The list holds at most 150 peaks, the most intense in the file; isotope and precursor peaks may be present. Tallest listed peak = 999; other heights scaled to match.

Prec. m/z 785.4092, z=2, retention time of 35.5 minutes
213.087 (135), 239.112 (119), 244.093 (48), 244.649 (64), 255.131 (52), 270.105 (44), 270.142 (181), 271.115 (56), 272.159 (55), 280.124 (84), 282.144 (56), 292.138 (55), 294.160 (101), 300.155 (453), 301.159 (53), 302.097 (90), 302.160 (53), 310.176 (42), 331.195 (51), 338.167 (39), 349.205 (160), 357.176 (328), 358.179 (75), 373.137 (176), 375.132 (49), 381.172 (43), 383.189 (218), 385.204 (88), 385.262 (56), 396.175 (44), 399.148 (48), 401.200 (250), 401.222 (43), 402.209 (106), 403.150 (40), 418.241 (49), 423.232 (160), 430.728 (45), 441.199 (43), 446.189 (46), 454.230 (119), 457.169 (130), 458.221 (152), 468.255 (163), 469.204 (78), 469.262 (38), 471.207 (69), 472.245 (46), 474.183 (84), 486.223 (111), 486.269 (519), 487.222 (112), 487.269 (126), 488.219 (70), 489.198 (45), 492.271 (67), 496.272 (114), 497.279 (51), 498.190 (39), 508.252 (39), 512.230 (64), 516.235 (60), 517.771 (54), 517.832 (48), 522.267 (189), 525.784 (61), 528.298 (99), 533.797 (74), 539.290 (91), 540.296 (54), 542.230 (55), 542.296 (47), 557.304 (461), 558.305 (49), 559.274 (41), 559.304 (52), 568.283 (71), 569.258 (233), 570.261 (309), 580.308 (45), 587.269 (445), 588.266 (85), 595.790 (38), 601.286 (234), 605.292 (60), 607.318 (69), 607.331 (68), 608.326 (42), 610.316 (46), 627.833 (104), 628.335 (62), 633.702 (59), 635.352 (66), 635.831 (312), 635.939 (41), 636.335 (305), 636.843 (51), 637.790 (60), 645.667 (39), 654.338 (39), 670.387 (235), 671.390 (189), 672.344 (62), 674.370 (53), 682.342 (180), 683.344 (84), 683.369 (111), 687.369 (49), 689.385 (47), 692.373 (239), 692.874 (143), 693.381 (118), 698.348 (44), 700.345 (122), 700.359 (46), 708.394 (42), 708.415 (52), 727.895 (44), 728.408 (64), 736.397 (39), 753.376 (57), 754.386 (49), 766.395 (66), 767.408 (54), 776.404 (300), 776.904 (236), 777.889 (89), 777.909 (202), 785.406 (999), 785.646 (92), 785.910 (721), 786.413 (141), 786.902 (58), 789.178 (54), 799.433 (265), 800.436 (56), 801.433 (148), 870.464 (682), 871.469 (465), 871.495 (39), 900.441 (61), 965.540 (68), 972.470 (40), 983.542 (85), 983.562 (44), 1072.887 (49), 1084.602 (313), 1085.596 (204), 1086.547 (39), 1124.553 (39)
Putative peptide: DAIGETIAEIAHTTK
Posterior probability: 0.99
Competing matches: -
Modified residues: none
Molecular formula: C67H112N18O25
Monoisotopic mass: 1568.8046 Da
Explained intensity: 62%
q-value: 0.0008
Stretches of unproven order: T13-K15
Peak assignments: [(349.205, "y3"), (486.269, "y4"), (557.304, "y5"), (670.387, "y6"), (799.433, "y7"), (870.464, "y8"), (983.542, "y9"), (492.271, "y9^2"), (1084.602, "y10"), (607.331, "y11^2"), (635.831, "y12^2"), (692.373, "y13^2"), (727.895, "y14^2"), (300.155, "b3"), (357.176, "b4"), (486.223, "b5"), (587.269, "b6"), (700.345, "b7"), (900.441, "b9"), (331.195, "y3-H2O"), (468.255, "y4-H2O"), (539.290, "y5-H2O"), (965.540, "y9-H2O"), (533.797, "y10-H2O^2"), (683.369, "y13-H2O^2"), (282.144, "b3-H2O"), (569.258, "b6-H2O"), (682.342, "b7-H2O"), (753.376, "b8-H2O"), (272.159, "a3"), (458.221, "a5"), (559.274, "a6"), (776.404, "precursor-H2O^2"), (785.406, "precursor^2"), (239.112, "internal HT"), (401.200, "internal IGET"), (423.232, "internal IAHT"), (301.159, "b3 iso1"), (358.179, "b4 iso1"), (469.262, "y4-H2O iso1"), (487.269, "y4 iso1"), (540.296, "y5-H2O iso1"), (558.305, "y5 iso1"), (636.335, "y12^2 iso1"), (671.390, "y6 iso1"), (683.344, "b7-H2O iso1"), (692.874, "y13^2 iso1"), (693.381, "y13^2 iso2"), (754.386, "b8-H2O iso1"), (776.904, "precursor-H2O^2 iso1"), (785.910, "precursor^2 iso1"), (786.413, "precursor^2 iso2"), (800.436, "y7 iso1"), (871.469, "y8 iso1"), (1085.596, "y10 iso1")]

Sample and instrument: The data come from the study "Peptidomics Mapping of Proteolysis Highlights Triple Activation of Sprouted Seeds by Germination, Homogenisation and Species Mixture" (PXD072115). Instrument used: timsTOF Pro.